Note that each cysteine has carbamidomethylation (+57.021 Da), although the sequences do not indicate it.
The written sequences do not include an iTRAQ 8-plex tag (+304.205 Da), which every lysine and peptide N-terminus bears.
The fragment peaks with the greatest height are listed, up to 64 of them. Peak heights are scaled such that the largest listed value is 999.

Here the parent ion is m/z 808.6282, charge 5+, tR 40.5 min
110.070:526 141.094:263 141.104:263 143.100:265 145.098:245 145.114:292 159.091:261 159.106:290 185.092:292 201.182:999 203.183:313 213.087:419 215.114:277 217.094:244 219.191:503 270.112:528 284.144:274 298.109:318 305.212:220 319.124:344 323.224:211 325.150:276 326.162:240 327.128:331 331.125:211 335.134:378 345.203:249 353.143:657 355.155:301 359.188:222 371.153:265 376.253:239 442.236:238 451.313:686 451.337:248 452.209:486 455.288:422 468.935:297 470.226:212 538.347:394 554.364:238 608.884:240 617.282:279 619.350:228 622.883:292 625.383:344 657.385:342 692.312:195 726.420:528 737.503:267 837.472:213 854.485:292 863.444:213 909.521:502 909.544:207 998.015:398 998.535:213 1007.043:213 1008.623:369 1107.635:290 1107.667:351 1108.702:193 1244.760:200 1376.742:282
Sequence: KGDVVHCWYTGTLPDGTVFDTNIQTSSK
P(correct): 90%
PTMs: only the fixed ones
Monoisotopic mass: 4038.0925 Da
Explained intensity: 32%
Cleavages seen: 11 of 27
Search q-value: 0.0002
Residues whose order the peaks leave open: G2-D3, V5-H6, W8-T12, L13-I23
Peak labels: [(451.313, "y_1"), (538.347, "y_2"), (625.383, "y_3"), (726.420, "y_4"), (854.485, "y_5"), (737.503, "b_1"), (909.544, "b_3"), (455.288, "b_3++"), (1008.623, "b_4"), (1244.760, "b_6"), (622.883, "b_6++"), (468.935, "b_7+++"), (1007.043, "b_12++"), (837.472, "y_5-NH3"), (998.015, "b_12-H2O++"), (331.125, "internal DTN"), (371.153, "internal PDGT"), (110.070, "imm(H)"), (159.091, "imm(W)"), (305.212, "whole tag")]

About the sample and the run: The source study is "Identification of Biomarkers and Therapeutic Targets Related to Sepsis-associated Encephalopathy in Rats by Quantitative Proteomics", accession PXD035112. Derived from Rattus norvegicus. Experimental condition: strain: Sprague-Dawley; material: whole brain tissue; time: 24 h after surgery; mixed groups: cecal ligation and puncture sepsis and sham surgery. Digestion enzyme: trypsin. Instrument used: TripleTOF 5600.